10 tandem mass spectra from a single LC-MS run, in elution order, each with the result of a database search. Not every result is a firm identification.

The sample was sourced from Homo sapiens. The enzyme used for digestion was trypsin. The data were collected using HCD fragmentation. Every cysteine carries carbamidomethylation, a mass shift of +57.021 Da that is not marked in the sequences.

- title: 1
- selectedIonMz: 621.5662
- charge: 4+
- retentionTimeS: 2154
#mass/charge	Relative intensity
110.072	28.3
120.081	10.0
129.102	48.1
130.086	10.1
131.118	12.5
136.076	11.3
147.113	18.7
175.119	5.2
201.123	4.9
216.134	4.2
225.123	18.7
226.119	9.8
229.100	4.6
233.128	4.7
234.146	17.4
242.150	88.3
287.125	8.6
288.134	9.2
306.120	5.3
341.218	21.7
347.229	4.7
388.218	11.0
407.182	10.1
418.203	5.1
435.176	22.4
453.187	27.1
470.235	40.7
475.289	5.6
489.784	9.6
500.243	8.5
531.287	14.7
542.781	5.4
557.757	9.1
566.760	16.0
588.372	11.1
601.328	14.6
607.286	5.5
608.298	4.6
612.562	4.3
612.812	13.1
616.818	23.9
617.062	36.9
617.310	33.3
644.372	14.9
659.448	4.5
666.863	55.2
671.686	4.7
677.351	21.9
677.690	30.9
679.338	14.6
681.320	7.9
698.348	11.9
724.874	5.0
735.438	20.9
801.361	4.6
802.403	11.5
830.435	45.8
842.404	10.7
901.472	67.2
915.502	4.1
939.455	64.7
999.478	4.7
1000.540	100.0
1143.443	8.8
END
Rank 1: EWHPDKNKDPGAEDKFIQISK picked at isotope +1
Match confidence: 90%
Backbone bonds with an ion: 9 of 20 | Organism: Homo sapiens
Peak assignments: 666.863 is y12++, 129.102 is y1-H2O+, 617.062 is parent-NH3++++, 617.310 is parent-NH3++++ 13C, 677.690 is y18+++ 13C, 110.072 is imm H, 453.187 is b3+, 616.818 is parent-H2O++++, 435.176 is b3-H2O+, 677.351 is y18+++, 735.438 is y6+, 147.113 is y1+, 234.146 is y2+, 566.760 is b9-H2O++, 698.348 is int PDKNKD, 588.372 is y5+, 130.086 is y1-NH3+, 120.081 is imm F, 226.119 is int PGA, 489.784 is y8++, 288.134 is a2+, 475.289 is y4+, 347.229 is y3+, 801.361 is b14-H2O++, 216.134 is y2-H2O+

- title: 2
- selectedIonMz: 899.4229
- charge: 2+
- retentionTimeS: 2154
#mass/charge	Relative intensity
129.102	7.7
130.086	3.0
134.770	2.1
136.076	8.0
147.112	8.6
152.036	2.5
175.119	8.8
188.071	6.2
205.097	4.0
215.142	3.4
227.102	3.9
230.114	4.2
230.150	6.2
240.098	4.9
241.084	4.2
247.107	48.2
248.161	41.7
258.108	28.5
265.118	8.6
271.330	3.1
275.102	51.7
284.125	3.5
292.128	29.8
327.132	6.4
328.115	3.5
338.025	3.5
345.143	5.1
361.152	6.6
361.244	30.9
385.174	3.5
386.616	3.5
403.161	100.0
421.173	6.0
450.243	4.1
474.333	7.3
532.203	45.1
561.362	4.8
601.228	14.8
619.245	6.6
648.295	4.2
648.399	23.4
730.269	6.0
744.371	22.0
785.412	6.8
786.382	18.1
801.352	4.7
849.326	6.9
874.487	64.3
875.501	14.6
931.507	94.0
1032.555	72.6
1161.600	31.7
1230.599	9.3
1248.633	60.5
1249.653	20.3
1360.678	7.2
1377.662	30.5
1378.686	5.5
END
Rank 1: (+42.01)-SYQESETGPESSIITK
Match confidence: 98%
Mass error: -0.2 ppm | Backbone bonds with an ion: 12 of 15 | Organism: Homo sapiens
Peak assignments: 403.161 is b3-H2O+, 931.507 is y9+, 1032.555 is y10+, 874.487 is y8+, 1248.633 is y12+, 275.102 is b2-H2O+, 532.203 is b4-H2O+, 248.161 is y2+, 1161.600 is y11+, 361.244 is y3+, 1377.662 is y13+, 292.128 is int YQ, 258.108 is int QE, 648.399 is y6+, 744.371 is y14-H2O++, 147.112 is y1+, 265.118 is a2+, 136.076 is imm Y, 129.102 is y1-H2O+, 474.333 is y4+, 849.326 is b7-H2O+, 619.245 is b5-H2O+, 327.132 is int QES-H2O, 230.150 is y2-H2O+, 421.173 is b3+, 345.143 is int QES, 240.098 is int QE-H2O, 561.362 is y5+, 230.114 is int QE-CO, 227.102 is int PE, 385.174 is int ETGP, 284.125 is int GPE, 130.086 is y1-NH3+

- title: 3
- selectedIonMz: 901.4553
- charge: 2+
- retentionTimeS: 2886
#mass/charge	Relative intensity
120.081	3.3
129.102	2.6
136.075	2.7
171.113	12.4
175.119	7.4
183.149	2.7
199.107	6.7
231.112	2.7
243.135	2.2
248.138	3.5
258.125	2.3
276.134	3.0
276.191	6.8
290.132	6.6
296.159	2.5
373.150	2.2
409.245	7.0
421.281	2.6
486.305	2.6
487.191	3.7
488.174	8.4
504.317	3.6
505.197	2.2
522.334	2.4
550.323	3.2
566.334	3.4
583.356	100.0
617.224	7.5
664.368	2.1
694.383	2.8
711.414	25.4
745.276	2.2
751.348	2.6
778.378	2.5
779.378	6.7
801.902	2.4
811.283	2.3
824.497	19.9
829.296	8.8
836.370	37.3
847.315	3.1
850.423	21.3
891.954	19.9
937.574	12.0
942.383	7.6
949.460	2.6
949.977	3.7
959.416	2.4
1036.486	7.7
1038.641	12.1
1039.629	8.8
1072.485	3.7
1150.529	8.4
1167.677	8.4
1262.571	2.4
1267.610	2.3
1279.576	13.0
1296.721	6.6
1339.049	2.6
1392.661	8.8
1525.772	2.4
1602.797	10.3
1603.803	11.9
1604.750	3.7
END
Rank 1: QFNDEETLLQPPLTR picked at isotope +1
Match confidence: 90%
Backbone bonds with an ion: 11 of 14 | Organism: Homo sapiens
Peak assignments: 583.356 is y5+, 711.414 is y6+, 891.954 is parent-H2O++, 824.497 is y7+, 1038.641 is y9+, 937.574 is y8+, 1167.677 is y10+, 488.174 is b4-NH3+, 617.224 is b5-NH3+, 175.119 is y1+, 409.245 is int PPLT, 1296.721 is y11+, 1072.485 is b9-H2O+, 487.191 is b4-H2O+, 248.138 is a2+, 566.334 is y5-NH3+, 120.081 is imm F, 847.315 is b7-NH3+, 276.134 is b2+, 694.383 is y6-NH3+, 486.305 is y4+, 1525.772 is b13+, 959.416 is b8-H2O+, 258.125 is b2-H2O+, 745.276 is b6-H2O+, 505.197 is b4+, 373.150 is b3-NH3+

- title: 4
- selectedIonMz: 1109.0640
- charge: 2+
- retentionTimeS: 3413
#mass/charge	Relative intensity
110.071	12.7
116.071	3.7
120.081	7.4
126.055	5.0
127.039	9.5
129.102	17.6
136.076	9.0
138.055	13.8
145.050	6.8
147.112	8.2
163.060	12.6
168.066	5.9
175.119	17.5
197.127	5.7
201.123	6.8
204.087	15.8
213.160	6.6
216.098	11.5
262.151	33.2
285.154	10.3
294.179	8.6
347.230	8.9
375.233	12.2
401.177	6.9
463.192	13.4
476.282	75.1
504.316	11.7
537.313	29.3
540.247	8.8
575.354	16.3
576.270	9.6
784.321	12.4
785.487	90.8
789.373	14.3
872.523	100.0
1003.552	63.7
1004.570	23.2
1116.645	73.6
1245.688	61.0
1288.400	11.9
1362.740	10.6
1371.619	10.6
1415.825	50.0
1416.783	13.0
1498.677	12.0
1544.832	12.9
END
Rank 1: AVNTNGDEGLELMSPIVTISR picked at isotope +1
Match confidence: 80%
Competing matches: AVNTN(+0.98)GDEGLELMSPIVTISR, probability 10%
Organism: Homo sapiens
Peak assignments (top candidate): 872.523 is y8+, 785.487 is y7+, 476.282 is y4+, 1116.645 is y10+, 1003.552 is y9+, 1245.688 is y11+, 262.151 is y2+, 175.119 is y1+, 575.354 is y5+, 1544.832 is y14+, 375.233 is y3+, 216.098 is int NT, 285.154 is b3+, 201.123 is int VT, 213.160 is int IV

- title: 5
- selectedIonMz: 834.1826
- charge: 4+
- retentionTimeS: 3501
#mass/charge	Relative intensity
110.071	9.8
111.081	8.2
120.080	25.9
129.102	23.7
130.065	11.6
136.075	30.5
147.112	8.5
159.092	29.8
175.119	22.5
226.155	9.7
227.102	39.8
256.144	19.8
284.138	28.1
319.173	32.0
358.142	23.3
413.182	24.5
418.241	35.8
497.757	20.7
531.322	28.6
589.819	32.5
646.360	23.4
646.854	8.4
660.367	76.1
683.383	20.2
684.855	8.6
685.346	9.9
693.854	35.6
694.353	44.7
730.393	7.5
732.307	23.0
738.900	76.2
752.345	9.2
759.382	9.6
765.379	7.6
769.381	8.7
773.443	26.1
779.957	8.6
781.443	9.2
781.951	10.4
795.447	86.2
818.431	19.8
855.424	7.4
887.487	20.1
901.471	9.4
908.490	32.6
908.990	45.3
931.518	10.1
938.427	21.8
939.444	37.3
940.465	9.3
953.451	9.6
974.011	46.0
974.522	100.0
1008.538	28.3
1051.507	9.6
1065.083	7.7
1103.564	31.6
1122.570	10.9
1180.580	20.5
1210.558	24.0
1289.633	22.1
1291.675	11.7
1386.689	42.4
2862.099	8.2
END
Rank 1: KPLPYGSHNIALGQLPEMPWESNIEIVGSR picked at isotope +1
Match confidence: 90%
Backbone bonds with an ion: 18 of 29 | Organism: Homo sapiens
Peak assignments: 974.522 is y9+, 795.447 is b15++, 738.900 is b14++, 660.367 is y6+, 974.011 is b18++, 908.990 is b17++ 13C, 694.353 is y12++ 13C, 1386.689 is y12+, 227.102 is int PE, 418.241 is y4+, 693.854 is y12++, 908.490 is b17++, 589.819 is b11++, 319.173 is y3+, 1103.564 is y10+, 136.075 is imm Y, 159.092 is imm W, 531.322 is y5+, 284.138 is int PW, 773.443 is y7+, 413.182 is int PWE, 646.360 is b12++, 358.142 is int PEM, 175.119 is y1+, 1289.633 is y11+, 497.757 is b9++, 887.487 is y8+, 256.144 is int PW-CO, 685.346 is y12-NH3++, 110.071 is imm H, 226.155 is b2+, 759.382 is y13++, 684.855 is y12-H2O++, 730.393 is b14-NH3++

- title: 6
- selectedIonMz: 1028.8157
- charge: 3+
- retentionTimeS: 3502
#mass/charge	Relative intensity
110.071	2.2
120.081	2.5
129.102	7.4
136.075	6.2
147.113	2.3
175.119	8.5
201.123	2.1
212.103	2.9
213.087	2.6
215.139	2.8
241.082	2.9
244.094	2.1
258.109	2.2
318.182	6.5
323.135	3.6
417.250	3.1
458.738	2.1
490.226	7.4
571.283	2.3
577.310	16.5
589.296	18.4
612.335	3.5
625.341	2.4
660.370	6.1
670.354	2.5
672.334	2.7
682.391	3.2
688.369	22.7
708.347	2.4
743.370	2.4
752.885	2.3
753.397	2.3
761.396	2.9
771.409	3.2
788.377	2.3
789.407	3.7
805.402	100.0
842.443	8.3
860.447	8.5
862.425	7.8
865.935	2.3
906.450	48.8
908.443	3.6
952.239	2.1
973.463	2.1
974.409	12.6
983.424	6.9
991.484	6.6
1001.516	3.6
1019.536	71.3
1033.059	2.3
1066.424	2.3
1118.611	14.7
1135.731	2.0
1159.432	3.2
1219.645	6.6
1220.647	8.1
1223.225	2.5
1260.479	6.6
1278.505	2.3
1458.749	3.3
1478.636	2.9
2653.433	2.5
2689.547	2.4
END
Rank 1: VGDFGLVTAMDQDEEEQTVLTPMPAYAR picked at isotope +1
Match confidence: 90%
Backbone bonds with an ion: 14 of 27 | Organism: Homo sapiens
Peak assignments: 805.402 is y7+, 1019.536 is y9+, 906.450 is y8+, 688.369 is b7+, 589.296 is b6+, 577.310 is y5+, 1118.611 is y10+, 175.119 is y1+, 860.447 is b9+, 842.443 is b9-H2O+, 1220.647 is y11+ 13C, 129.102 is a2+, 991.484 is b10+, 1219.645 is y11+, 318.182 is int FGL, 136.075 is imm Y, 660.370 is a7+, 789.407 is b8+, 1001.516 is y9-H2O+, 1458.749 is y13-H2O+, 771.409 is b8-H2O+, 417.250 is int FGLV, 1478.636 is b14+, 215.139 is int LT, 670.354 is b7-H2O+, 120.081 is imm F, 708.347 is y6+, 788.377 is y7-NH3+, 571.283 is b6-H2O+, 258.109 is int EQ, 973.463 is b10-H2O+, 201.123 is int VT, 244.094 is int DQ

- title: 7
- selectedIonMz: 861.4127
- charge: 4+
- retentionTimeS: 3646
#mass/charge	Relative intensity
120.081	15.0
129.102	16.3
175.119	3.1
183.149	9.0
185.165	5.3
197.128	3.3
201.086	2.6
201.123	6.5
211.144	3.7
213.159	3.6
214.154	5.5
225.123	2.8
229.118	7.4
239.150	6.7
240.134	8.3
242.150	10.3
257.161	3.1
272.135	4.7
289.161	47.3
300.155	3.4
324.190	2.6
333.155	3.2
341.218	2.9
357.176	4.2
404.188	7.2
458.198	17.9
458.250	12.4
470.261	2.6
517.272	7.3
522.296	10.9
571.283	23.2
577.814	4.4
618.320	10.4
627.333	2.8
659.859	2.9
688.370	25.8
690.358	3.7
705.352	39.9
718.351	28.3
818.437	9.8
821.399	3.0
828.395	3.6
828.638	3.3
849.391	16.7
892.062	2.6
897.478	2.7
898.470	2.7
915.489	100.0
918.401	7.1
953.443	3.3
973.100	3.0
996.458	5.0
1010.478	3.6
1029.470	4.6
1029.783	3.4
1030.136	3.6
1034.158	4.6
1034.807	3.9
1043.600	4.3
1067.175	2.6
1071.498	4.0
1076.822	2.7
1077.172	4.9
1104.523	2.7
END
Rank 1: (+42.01)-GEDLFMCMDIQLVEALCGFQKPISTLDNR
Match confidence: 90%
Mass error: +4.1 ppm | Backbone bonds with an ion: 11 of 28 | Organism: Homo sapiens
Peak assignments: 915.489 is y8+, 289.161 is y2+, 705.352 is y6+, 688.370 is y12++, 120.081 is imm F, 458.250 is y8++, 522.296 is y9++, 618.320 is y5+, 242.150 is int IQ, 818.437 is y7+, 183.149 is int PI-CO, 229.118 is int DL, 517.272 is y4+, 404.188 is y3+, 201.123 is int IS, 214.154 is int IQ-CO, 185.165 is int LV-CO, 272.135 is y2-NH3+, 577.814 is y10-NH3++, 357.176 is int DIQ, 211.144 is int PI, 213.159 is int LV, 300.155 is int VEA, 333.155 is int GFQ, 257.161 is int QK, 175.119 is y1+, 341.218 is int QLV, 659.859 is y11++, 627.333 is int PISTLD, 898.470 is y8-NH3+, 897.478 is y8-H2O+, 201.086 is a2+, 470.261 is int DIQL

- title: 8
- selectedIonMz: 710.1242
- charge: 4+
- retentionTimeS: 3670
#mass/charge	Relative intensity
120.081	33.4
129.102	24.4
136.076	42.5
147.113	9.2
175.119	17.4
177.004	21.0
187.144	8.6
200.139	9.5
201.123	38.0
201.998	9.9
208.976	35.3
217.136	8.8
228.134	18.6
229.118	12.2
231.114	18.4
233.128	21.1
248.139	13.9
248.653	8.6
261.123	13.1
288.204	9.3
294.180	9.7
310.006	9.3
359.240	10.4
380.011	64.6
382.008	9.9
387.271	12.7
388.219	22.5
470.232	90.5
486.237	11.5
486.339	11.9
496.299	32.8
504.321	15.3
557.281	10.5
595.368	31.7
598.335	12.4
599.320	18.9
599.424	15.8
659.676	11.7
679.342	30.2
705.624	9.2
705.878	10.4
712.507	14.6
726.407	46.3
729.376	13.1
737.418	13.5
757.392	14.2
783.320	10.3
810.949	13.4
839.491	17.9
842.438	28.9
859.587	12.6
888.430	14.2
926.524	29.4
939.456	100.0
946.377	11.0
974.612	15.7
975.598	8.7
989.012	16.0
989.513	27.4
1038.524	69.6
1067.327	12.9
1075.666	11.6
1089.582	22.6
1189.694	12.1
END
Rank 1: QFINLMLPMKETGLMYSIMVHALR picked at isotope +1
Match confidence: 90%
Backbone bonds with an ion: 10 of 23 | Organism: Homo sapiens
Peak assignments: 726.407 is y6+, 136.076 is imm Y, 120.081 is imm F, 496.299 is y4+, 595.368 is y5+, 926.524 is y8+, 989.513 is y17++ 13C, 1089.582 is y9+, 599.320 is b5-NH3+, 839.491 is y7+, 175.119 is y1+, 989.012 is y17++, 248.139 is a2+, 729.376 is b6-H2O+, 598.335 is b5-H2O+, 659.676 is y17+++, 486.237 is b4-NH3+, 359.240 is y3+, 705.878 is parent-NH3++++ 13C, 288.204 is y2+, 705.624 is parent-NH3++++, 248.653 is y4++

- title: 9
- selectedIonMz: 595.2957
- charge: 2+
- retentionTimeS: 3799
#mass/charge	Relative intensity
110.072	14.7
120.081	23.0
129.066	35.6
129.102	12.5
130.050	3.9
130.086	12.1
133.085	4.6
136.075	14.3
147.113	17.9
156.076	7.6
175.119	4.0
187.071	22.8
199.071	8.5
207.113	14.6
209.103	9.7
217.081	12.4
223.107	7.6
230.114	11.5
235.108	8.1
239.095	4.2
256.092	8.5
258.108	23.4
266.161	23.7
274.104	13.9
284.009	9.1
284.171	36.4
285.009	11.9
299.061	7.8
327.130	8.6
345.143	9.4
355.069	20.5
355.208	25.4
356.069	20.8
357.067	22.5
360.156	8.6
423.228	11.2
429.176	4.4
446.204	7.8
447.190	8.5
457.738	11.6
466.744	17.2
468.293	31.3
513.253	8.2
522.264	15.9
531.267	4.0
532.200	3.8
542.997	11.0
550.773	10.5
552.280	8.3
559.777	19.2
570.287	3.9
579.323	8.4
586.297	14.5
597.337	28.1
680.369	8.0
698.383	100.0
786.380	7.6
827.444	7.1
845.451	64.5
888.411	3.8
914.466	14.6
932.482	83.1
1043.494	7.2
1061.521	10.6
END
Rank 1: AGESFTELAHK
Match confidence: 99%
Mass error: -0.5 ppm | Backbone bonds with an ion: 10 of 10 | Organism: Homo sapiens
Peak assignments: 698.383 is y6+, 932.482 is y8+, 845.451 is y7+, 284.171 is y2+, 129.066 is b2+, 468.293 is y4+, 597.337 is y5+, 355.208 is y3+, 266.161 is y2-H2O+, 258.108 is b3+, 120.081 is imm F, 187.071 is int GE, 559.777 is y10++, 147.113 is y1+, 466.744 is y8++, 522.264 is y9-H2O++, 110.072 is imm H, 914.466 is y8-H2O+, 207.113 is int SF-CO, 586.297 is parent-H2O++, 274.104 is int GES, 129.102 is y1-H2O+, 217.081 is int ES, 130.086 is y1-NH3+, 457.738 is y8-H2O++, 230.114 is a3+, 423.228 is y7++, 1061.521 is y9+, 550.773 is y10-H2O++, 209.103 is int AH, 345.143 is b4+, 327.130 is b4-H2O+, 199.071 is int ES-H2O, 256.092 is int GES-H2O, 579.323 is y5-H2O+, 235.108 is int SF, 680.369 is y6-H2O+, 827.444 is y7-H2O+, 531.267 is y9++, 888.411 is b9-H2O+

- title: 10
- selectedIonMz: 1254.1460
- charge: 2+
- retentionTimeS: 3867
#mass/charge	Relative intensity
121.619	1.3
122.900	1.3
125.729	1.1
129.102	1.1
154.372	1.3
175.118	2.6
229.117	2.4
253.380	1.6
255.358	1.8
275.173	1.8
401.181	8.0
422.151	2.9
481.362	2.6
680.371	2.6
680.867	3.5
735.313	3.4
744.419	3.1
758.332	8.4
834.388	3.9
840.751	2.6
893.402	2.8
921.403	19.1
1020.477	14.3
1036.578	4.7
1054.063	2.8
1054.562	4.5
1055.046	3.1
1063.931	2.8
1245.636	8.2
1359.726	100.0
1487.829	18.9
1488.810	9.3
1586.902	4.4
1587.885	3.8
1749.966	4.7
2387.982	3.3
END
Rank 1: VWDVEEYVKPPEGGSVFSIITR
Match confidence: 90%
Mass error: +1.2 ppm | Backbone bonds with an ion: 8 of 21 | Organism: Homo sapiens
Peak assignments: 1359.726 is y13+, 921.403 is b7+, 1487.829 is y14+, 1020.477 is b8+, 758.332 is b6+, 1245.636 is b10+, 401.181 is b3+, 1749.966 is y16+, 1036.578 is y10+, 1054.562 is y19++ 13C, 1586.902 is y15+, 680.867 is y13++ 13C, 744.419 is y14++, 1054.063 is y19++, 175.118 is y1+, 680.371 is y13++, 229.117 is int VE